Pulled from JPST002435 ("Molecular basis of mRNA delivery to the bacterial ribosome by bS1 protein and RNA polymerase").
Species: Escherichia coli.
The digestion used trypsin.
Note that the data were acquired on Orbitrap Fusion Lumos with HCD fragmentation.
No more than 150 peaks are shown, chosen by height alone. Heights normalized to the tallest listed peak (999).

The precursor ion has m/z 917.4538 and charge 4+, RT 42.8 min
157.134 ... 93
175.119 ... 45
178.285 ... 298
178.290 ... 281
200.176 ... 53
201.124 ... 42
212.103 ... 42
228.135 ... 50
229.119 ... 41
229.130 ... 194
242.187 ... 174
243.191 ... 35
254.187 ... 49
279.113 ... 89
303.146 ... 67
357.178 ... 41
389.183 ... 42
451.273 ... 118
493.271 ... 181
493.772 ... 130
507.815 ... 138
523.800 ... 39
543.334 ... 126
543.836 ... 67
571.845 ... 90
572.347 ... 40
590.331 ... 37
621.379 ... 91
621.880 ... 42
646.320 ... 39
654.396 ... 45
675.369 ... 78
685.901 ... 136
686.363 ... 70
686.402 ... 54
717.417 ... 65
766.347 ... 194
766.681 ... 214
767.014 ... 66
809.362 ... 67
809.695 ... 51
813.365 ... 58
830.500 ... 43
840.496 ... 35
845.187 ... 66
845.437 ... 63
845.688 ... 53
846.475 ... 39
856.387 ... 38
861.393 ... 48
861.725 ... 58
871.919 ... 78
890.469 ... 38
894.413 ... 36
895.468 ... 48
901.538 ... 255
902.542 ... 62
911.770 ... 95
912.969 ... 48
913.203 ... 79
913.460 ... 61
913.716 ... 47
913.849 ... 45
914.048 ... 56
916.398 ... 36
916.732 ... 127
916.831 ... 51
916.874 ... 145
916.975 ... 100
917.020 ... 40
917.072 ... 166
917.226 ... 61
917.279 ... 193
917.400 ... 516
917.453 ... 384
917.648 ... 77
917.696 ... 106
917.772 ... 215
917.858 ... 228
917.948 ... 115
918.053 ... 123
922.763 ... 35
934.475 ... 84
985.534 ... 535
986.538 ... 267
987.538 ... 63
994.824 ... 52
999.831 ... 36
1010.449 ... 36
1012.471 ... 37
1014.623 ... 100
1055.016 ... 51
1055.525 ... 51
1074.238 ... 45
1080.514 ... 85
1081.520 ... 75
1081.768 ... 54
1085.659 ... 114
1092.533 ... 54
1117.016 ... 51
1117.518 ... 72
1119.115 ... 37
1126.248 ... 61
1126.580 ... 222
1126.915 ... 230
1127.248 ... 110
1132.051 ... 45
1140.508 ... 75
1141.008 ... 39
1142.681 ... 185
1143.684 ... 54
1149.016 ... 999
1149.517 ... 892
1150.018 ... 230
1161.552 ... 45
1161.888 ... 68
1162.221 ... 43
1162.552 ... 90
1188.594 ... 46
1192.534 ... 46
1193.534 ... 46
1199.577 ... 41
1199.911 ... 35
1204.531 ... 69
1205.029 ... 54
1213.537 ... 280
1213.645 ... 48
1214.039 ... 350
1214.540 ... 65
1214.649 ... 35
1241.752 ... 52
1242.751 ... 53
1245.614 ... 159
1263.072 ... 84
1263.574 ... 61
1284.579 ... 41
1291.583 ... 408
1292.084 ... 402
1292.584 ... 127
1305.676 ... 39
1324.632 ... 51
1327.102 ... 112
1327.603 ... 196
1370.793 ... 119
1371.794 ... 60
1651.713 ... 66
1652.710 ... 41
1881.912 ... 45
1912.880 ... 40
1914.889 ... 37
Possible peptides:
- KTSSLSILAIAGVEPYQEKPGEEYM(+15.99)NEAQLAHF [80%]
- KTSSLSILAIAGVEPYQEKP(+15.99)GEEYMNEAQLAHF [10%]
The doubt is over which residue is modified.
From protein: RNA polymerase-binding transcription factor DksA (dksA, P0ABS3) | Location: 8-40 | Taxon: Escherichia coli | Observed mass: 3665.786 Da
Marked peaks, taking the likeliest candidate: int SL (201.124); int AGV (228.135); int VE (229.119); y2 (303.146); int AGVE (357.178); int PYQ (389.183); b9++ (451.273); b10++ (507.815); b11++ (543.334); b11++ 13C (543.836); b12++ (571.845); b12++ 13C (572.347); b13++ (621.379); b13++ 13C (621.880); int PYQEK (646.320); b14++ (685.901); y6 (686.363); b14++ 13C (686.402); b7 (717.417); y19+++ (766.347); y19+++ 13C (766.681); y19+++ 13C2 (767.014); y20+++ (809.362); y20+++ 13C (809.695); b8 (830.500); y22+++ (861.393); y22+++ 13C (861.725); b9 (901.538); b9 13C (902.542); precursor-NH3++++ (913.203); b25+++ (913.460); precursor++++ (917.453); y24+++ (922.763); y17-NH3++ (1010.449); b10 (1014.623); b11 (1085.659); y19-CH4SO++ (1117.016); y19-CH4SO++ 13C (1117.518); y19-NH3++ (1140.508); y19-NH3++ 13C (1141.008); b12 (1142.681); b12 13C (1143.684); y19++ (1149.016); y19++ 13C (1149.517); y19++ 13C2 (1150.018); y20-H2O++ (1204.531); y20-H2O++ 13C (1205.029); y20++ (1213.537); y20++ 13C (1214.039); y20++ 13C2 (1214.540); b13 (1241.752); b13 13C (1242.751); y21++ (1263.072); y21++ 13C (1263.574); y22++ (1291.583); y22++ 13C (1292.084); y22++ 13C2 (1292.584); y23++ (1327.102); y23++ 13C (1327.603); b14 (1370.793); b14 13C (1371.794); y14 (1651.713); y14 13C (1652.710)